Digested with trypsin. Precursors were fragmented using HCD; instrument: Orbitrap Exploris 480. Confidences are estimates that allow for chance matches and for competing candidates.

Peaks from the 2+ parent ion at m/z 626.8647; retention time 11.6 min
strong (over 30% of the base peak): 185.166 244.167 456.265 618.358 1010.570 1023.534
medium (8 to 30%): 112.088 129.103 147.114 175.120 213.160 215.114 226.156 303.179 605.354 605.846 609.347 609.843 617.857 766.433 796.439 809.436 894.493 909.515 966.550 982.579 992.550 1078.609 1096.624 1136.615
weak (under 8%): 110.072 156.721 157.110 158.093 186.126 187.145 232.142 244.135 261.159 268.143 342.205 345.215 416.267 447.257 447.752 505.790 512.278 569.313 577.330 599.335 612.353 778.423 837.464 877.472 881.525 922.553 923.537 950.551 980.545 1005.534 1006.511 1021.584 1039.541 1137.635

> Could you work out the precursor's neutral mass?
1251.715 Da = 2 × (m/z − 1.00728).

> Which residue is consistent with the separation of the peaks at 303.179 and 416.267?
The gap is 113.088, which matches leucine or isoleucine (L/I), residue mass 113.084.

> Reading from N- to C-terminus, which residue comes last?
The residue is arginine (R).

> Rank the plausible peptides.
* VLEQRPNLAGR (confident, 99%)

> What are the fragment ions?
- 112.088: immonium R-NH3
- 157.110: y1-H2O
- 158.093: y1-NH3
- 175.120: y1
- 185.166: a2
- 213.160: b2
- 215.114: y2-NH3
- 232.142: y2
- 303.179: y3
- 342.205: b3
- 416.267: y4
- 447.752: y8-NH3++
- 456.265: y8++
- 512.278: y9-NH3++
- 577.330: y10++
- 617.857: parent-H2O++
- 766.433: y7-NH3
- 837.464: b7
- 894.493: y8-NH3
- 922.553: a8
- 950.551: b8
- 1021.584: b9
- 1023.534: y9-NH3
- 1078.609: b10
- 1136.615: y10-NH3

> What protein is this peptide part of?
Peptidase C14 caspase domain-containing protein (C3Y92_11990, A0A4V0YQY3, Solidesulfovibrio carbinolicus), residues 649 to 659.